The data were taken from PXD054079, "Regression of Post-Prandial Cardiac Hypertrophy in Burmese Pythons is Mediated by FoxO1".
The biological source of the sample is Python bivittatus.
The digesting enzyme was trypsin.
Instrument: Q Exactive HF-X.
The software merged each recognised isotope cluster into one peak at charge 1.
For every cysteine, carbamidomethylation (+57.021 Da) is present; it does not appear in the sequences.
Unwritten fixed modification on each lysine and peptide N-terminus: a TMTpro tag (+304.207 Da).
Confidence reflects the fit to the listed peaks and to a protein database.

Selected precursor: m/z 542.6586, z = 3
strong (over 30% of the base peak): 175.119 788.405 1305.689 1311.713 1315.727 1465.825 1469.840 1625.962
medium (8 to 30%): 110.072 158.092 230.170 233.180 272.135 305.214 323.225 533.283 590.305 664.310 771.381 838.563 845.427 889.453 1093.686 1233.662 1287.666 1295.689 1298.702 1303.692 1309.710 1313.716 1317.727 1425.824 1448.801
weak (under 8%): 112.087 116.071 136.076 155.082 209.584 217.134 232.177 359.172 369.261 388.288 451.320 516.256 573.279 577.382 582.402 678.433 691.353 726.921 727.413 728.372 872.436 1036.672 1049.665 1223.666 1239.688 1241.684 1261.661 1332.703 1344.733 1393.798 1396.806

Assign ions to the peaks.
112.087 imm. R-NH3
158.092 y1-NH3
175.119 y1
272.135 y2-NH3
305.214 cleaved tag
359.172 internal-PFN
369.261 b1++
516.256 y4-NH3
533.283 y4
573.279 y5-NH3
590.305 y5
691.353 y6
771.381 y7-NH3
788.405 y7
838.563 b2
889.453 y8
1036.672 b4
1093.686 b5
1625.962 precursor

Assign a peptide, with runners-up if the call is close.
KTPTGPFNR
Assignment confidence: very high, 99%

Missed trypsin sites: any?
No cut occurred after K1, so the count is 1.

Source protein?
Tropomodulin-1 isoform X2 (TMOD1, A0A9F5JAH7), residues 56 to 64.

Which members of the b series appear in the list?
b1, b2, b4 and b5.

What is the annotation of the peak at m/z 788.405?
The peak at m/z 788.405 is the ion y7, which here means the last 7 residues (PTGPFNR), charge 1+.